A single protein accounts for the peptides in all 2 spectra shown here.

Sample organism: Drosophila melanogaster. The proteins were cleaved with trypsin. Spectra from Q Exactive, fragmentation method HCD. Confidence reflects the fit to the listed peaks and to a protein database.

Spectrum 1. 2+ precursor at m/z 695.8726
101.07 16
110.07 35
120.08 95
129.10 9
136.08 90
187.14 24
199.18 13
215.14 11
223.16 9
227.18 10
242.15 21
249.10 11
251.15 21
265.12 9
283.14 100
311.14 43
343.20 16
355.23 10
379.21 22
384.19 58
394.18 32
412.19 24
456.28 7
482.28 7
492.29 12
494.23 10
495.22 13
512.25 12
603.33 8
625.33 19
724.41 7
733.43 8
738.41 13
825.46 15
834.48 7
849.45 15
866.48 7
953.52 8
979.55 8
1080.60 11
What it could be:
1. FYTLQILQHLD (near certain, 99%)
Peak labels: 101.07 [immonium Q]; 110.07 [immonium H]; 120.08 [immonium F]; 136.08 [immonium Y]; 187.14 [int TL-CO]; 199.18 [int IL-CO]; 215.14 [int TL]; 223.16 [int HL-CO]; 227.18 [int IL]; 242.15 [int LQ]; 251.15 [int HL]; 265.12 [int YT]; 283.14 [a2]; 311.14 [b2]; 343.20 [int TLQ]; 355.23 [int LQI]; 379.21 [int LQH]; 384.19 [y3]; 394.18 [b3-H2O]; 412.19 [b3]; 456.28 [int TLQI]; 492.29 [int ILQH]; 494.23 [y4-H2O]; 495.22 [y4-NH3]; 512.25 [y4]; 625.33 [y5]; 738.41 [y6]; 849.45 [y7-NH3]; 866.48 [y7]; 979.55 [y8]; 1080.60 [y9]

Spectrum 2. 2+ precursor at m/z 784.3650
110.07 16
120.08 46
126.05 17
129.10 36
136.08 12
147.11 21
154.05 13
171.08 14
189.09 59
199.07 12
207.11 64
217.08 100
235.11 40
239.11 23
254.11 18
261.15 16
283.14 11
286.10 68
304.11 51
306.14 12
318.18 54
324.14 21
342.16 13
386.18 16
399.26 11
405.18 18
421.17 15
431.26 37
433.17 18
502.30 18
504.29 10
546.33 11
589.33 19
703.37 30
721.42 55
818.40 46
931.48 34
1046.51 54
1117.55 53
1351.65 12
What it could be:
1. SESFADLN[+0.9840]NSALGNK (very likely, 95%)
Peak labels: 120.08 [immonium F]; 129.10 [y1-H2O]; 147.11 [y1]; 189.09 [a2]; 199.07 [b2-H2O]; 207.11 [int SF-CO]; 217.08 [b2]; 235.11 [int SF]; 261.15 [y2]; 286.10 [b3-H2O]; 304.11 [b3]; 306.14 [int SFA]; 318.18 [y3]; 421.17 [int SFAD]; 431.26 [y4]; 433.17 [b4-H2O]; 502.30 [y5]; 589.33 [y6]; 703.37 [y7]; 818.40 [y8]; 931.48 [y9]; 1046.51 [y10]; 1117.55 [y11]; 1351.65 [y13]

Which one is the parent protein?
Kinesin heavy chain 73, isoform E (Khc-73, A0A0B4KFR5).